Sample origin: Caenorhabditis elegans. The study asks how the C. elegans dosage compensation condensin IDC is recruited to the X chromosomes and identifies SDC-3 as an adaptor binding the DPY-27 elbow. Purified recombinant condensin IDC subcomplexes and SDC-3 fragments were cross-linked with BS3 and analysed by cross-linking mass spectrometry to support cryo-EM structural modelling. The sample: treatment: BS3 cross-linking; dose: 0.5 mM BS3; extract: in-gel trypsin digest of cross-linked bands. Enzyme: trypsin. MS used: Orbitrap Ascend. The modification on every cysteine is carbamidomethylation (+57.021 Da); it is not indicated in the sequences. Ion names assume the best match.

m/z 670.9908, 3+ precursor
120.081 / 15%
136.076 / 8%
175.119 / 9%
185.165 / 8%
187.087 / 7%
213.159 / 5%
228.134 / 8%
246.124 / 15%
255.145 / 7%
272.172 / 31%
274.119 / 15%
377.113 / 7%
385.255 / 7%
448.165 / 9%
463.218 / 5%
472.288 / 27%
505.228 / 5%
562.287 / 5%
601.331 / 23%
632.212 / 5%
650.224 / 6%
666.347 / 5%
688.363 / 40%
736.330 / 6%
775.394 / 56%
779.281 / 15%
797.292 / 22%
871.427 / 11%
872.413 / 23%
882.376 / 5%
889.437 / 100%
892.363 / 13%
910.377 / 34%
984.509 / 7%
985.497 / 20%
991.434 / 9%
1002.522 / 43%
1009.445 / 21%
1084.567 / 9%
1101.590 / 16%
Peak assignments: nothing assigned
Proposed sequence: not identified